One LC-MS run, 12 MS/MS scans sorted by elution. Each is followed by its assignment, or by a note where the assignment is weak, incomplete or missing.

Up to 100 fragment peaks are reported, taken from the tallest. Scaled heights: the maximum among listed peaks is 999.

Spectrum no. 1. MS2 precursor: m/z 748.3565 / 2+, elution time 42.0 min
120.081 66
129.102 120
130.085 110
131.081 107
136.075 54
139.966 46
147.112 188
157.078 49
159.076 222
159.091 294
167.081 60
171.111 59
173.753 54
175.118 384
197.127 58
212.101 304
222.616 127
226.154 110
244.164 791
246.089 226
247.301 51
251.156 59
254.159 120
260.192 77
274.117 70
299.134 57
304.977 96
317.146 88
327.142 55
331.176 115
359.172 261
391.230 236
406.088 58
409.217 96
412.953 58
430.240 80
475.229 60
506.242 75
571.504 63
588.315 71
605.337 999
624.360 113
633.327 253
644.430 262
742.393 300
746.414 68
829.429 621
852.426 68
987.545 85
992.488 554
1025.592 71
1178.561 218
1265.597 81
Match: ASASWYSHPVYAR at M+1, very strong, 99%
Elemental formula: C69H95N19O19 | Matched intensity: 51% | Protein match: Gem-associated protein 8 (Gemin8, Q8BHE1)
Peak assignments: 175.12 y1, 409.22 y3, 605.34 y5, 742.39 y6, 829.43 y7, 992.49 y8, 1178.56 y9, 1265.60 y10, 159.08 b2, 317.15 b4, 588.32 y5-NH3, 212.10 b3-H2O, 299.13 b4-H2O, 131.08 a2, 197.13 internal PV, 274.12 internal SW, 136.08 imm. Y, 159.09 imm. W

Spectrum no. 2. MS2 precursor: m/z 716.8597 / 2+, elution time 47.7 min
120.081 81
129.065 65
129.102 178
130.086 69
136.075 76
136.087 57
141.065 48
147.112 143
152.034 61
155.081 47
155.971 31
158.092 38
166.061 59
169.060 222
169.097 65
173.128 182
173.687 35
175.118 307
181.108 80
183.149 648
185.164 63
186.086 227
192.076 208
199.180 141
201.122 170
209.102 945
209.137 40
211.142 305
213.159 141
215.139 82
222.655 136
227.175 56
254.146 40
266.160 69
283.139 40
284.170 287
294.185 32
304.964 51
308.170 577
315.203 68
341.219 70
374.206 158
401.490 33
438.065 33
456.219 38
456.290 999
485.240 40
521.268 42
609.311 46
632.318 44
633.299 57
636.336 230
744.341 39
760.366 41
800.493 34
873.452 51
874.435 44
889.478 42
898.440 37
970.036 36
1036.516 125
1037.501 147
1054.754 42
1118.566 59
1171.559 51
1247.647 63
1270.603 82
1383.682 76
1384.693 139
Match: GQPIYIQFSN(+0.98)HK, strong, 85%; or GQPIYIQ(+0.98)FSNHK, very weak, 10%
The doubt is over which residue is modified.
Elemental formula: C66H97N17O19 | Matched intensity: 19% | Protein match: Polypyrimidine tract-binding protein 1 (Ptbp1, P17225)
Peak assignments (top candidate): 147.11 y1, 284.17 y2, 633.30 y5, 874.44 y7, 1037.50 y8, 1247.65 y10, 186.09 b2, 283.14 b3, 129.10 y1-H2O, 130.09 y1-NH3, 266.16 y2-H2O, 169.06 b2-NH3, 158.09 a2, 120.08 imm. F, 136.08 imm. Y

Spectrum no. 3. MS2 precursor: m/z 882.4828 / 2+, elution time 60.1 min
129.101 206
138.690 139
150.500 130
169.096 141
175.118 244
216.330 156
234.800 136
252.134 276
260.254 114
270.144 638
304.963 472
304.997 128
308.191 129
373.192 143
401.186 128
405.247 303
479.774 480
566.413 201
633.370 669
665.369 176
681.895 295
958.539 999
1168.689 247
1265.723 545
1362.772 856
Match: APTMPPPLPPVPPQPAR at M+1, very strong, 99%
Elemental formula: C82H131N21O20S | Matched intensity: 75% | Protein match: SH3 domain-binding protein 1 (Sh3bp1, P55194)
Peak assignments: 175.12 y1, 665.37 y6, 958.54 y9, 479.77 y9 2+, 1168.69 y11, 1265.72 y12, 633.37 y12 2+, 1362.77 y13, 681.90 y13 2+, 169.10 b2, 270.14 b3, 401.19 b4, 252.13 b3-H2O, 405.25 internal PPPL

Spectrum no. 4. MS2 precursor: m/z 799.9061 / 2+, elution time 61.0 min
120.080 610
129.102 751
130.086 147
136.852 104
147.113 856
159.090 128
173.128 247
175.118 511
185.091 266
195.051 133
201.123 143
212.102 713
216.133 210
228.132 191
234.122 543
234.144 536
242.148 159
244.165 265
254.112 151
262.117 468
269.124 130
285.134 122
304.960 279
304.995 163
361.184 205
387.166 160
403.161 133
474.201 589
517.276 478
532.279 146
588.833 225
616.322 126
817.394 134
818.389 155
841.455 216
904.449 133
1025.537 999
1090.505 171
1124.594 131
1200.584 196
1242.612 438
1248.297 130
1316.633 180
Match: SPSMAVPSPGWVASPK at M+1, moderate, 80%
Peak assignments: 147.11 y1, 244.17 y2, 841.46 y8, 1025.54 y10, 1124.59 y11, 185.09 b2, 403.16 b4, 474.20 b5, 129.10 y1-H2O, 130.09 y1-NH3, 254.11 b3-H2O, 387.17 internal PSMA, 159.09 imm. W

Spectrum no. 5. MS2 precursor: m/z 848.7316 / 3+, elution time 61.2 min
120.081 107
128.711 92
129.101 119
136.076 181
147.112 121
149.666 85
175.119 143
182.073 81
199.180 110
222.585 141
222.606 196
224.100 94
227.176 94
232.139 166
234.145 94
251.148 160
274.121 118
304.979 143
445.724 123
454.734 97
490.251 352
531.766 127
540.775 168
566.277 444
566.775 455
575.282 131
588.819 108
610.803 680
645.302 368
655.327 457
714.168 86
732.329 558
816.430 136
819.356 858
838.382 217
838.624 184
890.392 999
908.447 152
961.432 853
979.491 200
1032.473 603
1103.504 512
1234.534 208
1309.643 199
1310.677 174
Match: HLLQNSGSAATSAAMAAAASSSYYGR at M+1, very strong, 99%
Elemental formula: C106H167N33O38S | Matched intensity: 74% | Protein match: RNA-binding protein 4B (Rbm4b, Q8VE92)
Peak assignments: 175.12 y1, 232.14 y2, 645.30 y5, 732.33 y6, 819.36 y7, 890.39 y8, 961.43 y9, 1032.47 y10, 1103.50 y11, 1234.53 y12, 251.15 b2, 908.45 b9, 454.73 b9 2+, 979.49 b10, 490.25 b10 2+, 540.78 b11 2+, 1309.64 b14, 655.33 b14 2+, 445.72 b9-H2O 2+, 531.77 b11-H2O 2+, 575.28 b12-H2O 2+, 610.80 b13-H2O 2+, 199.18 internal LL-CO, 227.18 internal LL, 274.12 internal AAM, 136.08 imm. Y

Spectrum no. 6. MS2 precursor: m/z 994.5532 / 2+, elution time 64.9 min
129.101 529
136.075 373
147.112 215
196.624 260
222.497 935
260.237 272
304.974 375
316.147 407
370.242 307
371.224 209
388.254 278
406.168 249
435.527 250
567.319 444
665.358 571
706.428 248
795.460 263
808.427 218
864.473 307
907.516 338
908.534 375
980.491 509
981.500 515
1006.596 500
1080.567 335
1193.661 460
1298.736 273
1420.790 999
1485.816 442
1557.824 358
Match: KTLSHNLLVSEVYNQLK at M+2, strong, 90%
Elemental formula: C89H148N24O27 | Matched intensity: 43% | Protein match: Cullin-4B (Cul4b, A2A432)
Peak assignments: 147.11 y1, 388.25 y3, 665.36 y5, 980.49 y8, 567.32 b5, 1006.60 b9, 129.10 y1-H2O, 370.24 y3-H2O, 371.22 y3-NH3, 316.15 internal VSE, 406.17 internal YNQ, 136.08 imm. Y, 981.50 y8 M+1

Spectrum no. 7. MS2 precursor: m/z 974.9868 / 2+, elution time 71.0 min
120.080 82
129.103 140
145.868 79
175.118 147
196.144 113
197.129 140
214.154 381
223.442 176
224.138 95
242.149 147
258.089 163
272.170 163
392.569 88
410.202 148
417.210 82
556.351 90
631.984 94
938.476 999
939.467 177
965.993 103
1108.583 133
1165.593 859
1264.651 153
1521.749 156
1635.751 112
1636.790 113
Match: QLAGGPC(+57.02)VGGLPSYATFPR at M+1, strong, 90%
Elemental formula: C87H134N24O25S | Matched intensity: 74% | Protein match: OTU domain-containing protein 7B (Otud7b, B2RUR8)
Peak assignments: 175.12 y1, 272.17 y2, 938.48 y8, 1108.58 y10, 1165.59 y11, 1264.65 y12, 1521.75 y14, 242.15 b2, 224.14 b2-H2O, 410.20 b5-NH3, 214.15 a2, 965.99 p-NH3 2+, 258.09 internal PC(+57.02), 417.21 internal ATFP, 120.08 imm. F

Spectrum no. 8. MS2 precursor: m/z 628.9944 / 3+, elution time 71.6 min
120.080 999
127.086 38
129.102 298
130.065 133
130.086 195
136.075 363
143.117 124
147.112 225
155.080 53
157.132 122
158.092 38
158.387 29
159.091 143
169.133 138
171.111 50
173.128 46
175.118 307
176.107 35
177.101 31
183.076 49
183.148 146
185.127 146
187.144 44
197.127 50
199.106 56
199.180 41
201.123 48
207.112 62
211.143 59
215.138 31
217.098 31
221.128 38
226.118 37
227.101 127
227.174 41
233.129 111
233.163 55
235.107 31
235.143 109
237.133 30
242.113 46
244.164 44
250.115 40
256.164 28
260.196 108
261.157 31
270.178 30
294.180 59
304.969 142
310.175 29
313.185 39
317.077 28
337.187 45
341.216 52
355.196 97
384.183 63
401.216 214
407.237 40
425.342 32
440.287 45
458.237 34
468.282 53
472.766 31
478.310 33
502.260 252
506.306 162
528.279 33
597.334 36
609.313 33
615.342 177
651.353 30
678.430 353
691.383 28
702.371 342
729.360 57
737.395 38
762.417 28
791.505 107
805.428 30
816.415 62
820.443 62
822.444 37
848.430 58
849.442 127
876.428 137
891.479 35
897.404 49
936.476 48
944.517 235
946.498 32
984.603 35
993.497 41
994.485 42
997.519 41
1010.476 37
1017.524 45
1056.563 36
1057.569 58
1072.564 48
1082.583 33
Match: GLVHVWQAGSFSLTPER at M+1, very strong, 99%
Elemental formula: C86H130N24O24 | Matched intensity: 38% | Protein match: Alsin (Als2, Q920R0)
Peak assignments: 175.12 y1, 401.22 y3, 502.26 y4, 615.34 y5, 702.37 y6, 849.44 y7, 936.48 y8, 993.50 y9, 171.11 b2, 270.18 b3, 407.24 b4, 506.31 b5, 820.44 b7, 891.48 b8, 158.09 y1-NH3, 384.18 y3-NH3, 597.33 y5-H2O, 848.43 y15-H2O 2+, 1017.52 b10-H2O, 143.12 a2, 478.31 a5, 120.08 imm. F, 159.09 imm. W

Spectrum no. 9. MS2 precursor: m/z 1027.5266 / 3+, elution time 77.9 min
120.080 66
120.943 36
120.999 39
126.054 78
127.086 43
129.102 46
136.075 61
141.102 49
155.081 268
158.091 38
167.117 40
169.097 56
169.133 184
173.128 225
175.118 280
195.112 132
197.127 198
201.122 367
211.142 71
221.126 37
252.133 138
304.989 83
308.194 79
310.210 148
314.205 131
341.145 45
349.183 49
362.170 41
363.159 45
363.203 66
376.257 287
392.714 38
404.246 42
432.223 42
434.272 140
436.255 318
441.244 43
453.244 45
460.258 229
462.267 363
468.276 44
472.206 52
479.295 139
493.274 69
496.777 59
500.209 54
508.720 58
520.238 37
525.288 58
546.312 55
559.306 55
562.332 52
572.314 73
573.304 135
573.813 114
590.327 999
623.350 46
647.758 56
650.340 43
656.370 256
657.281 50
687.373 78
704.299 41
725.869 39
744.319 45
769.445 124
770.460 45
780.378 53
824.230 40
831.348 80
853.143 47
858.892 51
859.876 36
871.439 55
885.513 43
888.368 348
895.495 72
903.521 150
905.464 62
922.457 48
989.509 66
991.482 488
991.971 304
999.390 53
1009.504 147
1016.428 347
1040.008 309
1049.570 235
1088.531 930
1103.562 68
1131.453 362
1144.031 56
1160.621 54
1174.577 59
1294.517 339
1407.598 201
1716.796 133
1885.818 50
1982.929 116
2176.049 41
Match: SLLPGPPLQPPPPAPVLLYDQGSSGQC(+57.02)HR at M+2, very strong, 99%
Elemental formula: C138H216N38O40S | Matched intensity: 67%
Peak assignments: 175.12 y1, 472.21 y3, 657.28 y5, 744.32 y6, 831.35 y7, 888.37 y8, 1016.43 y9, 508.72 y9 2+, 1131.45 y10, 1294.52 y11, 647.76 y11 2+, 1407.60 y12, 704.30 y12 2+, 1716.80 y15, 858.89 y15 2+, 991.48 y18 2+, 1040.01 y19 2+, 2176.05 y20, 1088.53 y20 2+, 922.46 y26 3+, 201.12 b2, 314.21 b3, 468.28 b5, 903.52 b9, 158.09 y1-NH3, 999.39 y9-NH3, 500.21 y9-NH3 2+, 1144.03 y21-NH3 2+, 885.51 b9-H2O, 173.13 a2, 127.09 internal PG-CO, 141.10 internal PA-CO, 155.08 internal PG, 167.12 internal PP-CO, 169.10 internal PA, 169.13 internal PV-CO, 195.11 internal PP, 197.13 internal PV, 211.14 internal LP, 252.13 internal PGP, 308.19 internal PPL, 310.21 internal PVL, 349.18 internal PGPP, 363.20 internal PPPA, 436.26 internal PPLQ, 462.27 internal PGPPL, 520.24 internal LYDQ, 590.33 internal PGPPLQ, 136.08 imm. Y

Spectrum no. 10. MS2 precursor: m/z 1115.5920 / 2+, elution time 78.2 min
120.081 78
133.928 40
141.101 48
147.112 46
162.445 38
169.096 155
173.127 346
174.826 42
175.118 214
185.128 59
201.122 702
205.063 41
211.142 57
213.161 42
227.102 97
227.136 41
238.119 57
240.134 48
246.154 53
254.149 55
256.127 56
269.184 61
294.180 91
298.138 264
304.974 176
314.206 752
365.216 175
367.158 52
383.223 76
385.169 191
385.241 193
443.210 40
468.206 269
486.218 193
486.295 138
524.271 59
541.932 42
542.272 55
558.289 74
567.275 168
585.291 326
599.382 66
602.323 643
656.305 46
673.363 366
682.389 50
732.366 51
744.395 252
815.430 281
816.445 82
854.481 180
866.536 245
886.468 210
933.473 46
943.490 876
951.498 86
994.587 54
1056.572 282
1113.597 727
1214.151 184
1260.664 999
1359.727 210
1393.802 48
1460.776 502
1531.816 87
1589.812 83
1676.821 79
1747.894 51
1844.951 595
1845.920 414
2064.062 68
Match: SLLAPASETVFGLGAAAAPTSAAR at M+1, very strong, 99%
Elemental formula: C98H161N27O32 | Matched intensity: 70% | Protein match: Eukaryotic translation initiation factor 2-alpha kinase 3 (Eif2ak3, Q9Z2B5)
Peak assignments: 175.12 y1, 246.15 y2, 602.32 y6, 673.36 y7, 744.40 y8, 815.43 y9, 886.47 y10, 943.49 y11, 1056.57 y12, 1113.60 y13, 1260.66 y14, 1359.73 y15, 1460.78 y16, 1589.81 y17, 1747.89 y19, 1844.95 y20, 201.12 b2, 314.21 b3, 385.24 b4, 585.29 y6-NH3, 173.13 a2, 141.10 internal AP-CO, 169.10 internal AP, 185.13 internal LA, 238.12 internal PAS-H2O, 240.13 internal APA, 256.13 internal PAS, 385.17 internal PASE, 486.22 internal PASET, 120.08 imm. F

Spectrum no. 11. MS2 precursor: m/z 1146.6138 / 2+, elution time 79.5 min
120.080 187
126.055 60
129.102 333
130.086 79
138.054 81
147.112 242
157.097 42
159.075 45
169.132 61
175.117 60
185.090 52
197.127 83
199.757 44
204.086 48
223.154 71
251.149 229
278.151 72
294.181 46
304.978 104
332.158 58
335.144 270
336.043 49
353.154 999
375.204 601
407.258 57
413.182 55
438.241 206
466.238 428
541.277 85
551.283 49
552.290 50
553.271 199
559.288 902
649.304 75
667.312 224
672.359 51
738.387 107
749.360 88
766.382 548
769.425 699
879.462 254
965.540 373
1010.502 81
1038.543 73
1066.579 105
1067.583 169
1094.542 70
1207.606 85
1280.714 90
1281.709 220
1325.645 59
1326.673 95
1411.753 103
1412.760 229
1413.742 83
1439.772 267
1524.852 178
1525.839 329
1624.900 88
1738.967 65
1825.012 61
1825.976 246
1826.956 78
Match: SQHLSNVLMTLTPVPLPSPMK at M+2, very strong, 99%
Elemental formula: C102H172N26O29S2 | Matched intensity: 78%
Peak assignments: 147.11 y1, 278.15 y2, 375.20 y3, 559.29 y5, 769.43 y7, 965.54 y9, 1066.58 y10, 1280.71 y12, 1411.75 y13, 1524.85 y14, 1825.01 y17, 353.15 b3, 466.24 b4, 553.27 b5, 667.31 b6, 766.38 b7, 879.46 b8, 1010.50 b9, 129.10 y1-H2O, 130.09 y1-NH3, 541.28 y5-H2O, 335.14 b3-H2O, 649.30 b6-H2O, 749.36 b7-NH3, 1207.61 b11-NH3, 438.24 a4, 738.39 a7, 157.10 internal PS-CO, 169.13 internal PV-CO, 185.09 internal PS, 197.13 internal PV, 223.15 internal HL-CO, 251.15 internal HL, 294.18 internal PVP, 413.18 internal PSPM, 1067.58 y10 M+1, 1281.71 y12 M+1, 1412.76 y13 M+1

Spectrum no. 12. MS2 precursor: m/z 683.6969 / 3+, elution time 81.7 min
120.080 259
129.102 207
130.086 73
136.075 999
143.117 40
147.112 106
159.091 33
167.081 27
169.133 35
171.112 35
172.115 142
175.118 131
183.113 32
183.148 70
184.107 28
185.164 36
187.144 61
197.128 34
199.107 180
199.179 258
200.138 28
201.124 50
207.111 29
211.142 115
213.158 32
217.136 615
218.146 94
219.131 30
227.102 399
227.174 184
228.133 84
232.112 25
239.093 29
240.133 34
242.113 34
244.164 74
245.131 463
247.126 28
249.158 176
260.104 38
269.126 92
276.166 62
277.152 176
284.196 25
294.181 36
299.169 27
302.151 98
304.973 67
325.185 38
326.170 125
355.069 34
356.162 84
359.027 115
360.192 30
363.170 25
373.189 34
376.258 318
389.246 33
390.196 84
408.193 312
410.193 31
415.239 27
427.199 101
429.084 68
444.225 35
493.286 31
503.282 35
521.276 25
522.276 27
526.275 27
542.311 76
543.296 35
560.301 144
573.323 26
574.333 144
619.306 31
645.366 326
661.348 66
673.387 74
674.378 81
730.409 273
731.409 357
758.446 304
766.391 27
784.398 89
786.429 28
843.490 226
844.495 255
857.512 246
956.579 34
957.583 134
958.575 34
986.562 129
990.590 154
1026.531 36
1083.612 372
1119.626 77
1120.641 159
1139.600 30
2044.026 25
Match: QMLAVSATYPEVLANALTR at M+1, very strong, 99%
Elemental formula: C90H150N24O28S | Matched intensity: 30%
Peak assignments: 175.12 y1, 276.17 y2, 389.25 y3, 574.33 y5, 645.37 y6, 758.45 y7, 857.51 y8, 986.56 y9, 1083.61 y10, 542.31 y10 2+, 260.10 b2, 373.19 b3, 444.23 b4, 543.30 b5, 356.16 b3-NH3, 427.20 b4-NH3, 526.28 b5-NH3, 784.40 b8-H2O, 232.11 a2, 284.20 internal LAV, 299.17 internal LAN, 326.17 internal PEV, 415.24 internal MLAV, 136.08 imm. Y

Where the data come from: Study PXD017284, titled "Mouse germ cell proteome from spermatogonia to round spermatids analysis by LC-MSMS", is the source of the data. The biological material was derived from Mus musculus. Sample conditions: material: male germ cells; fraction: fraction 5. Proteins were digested with trypsin. Fragmentation: HCD; instrument: Q Exactive HF.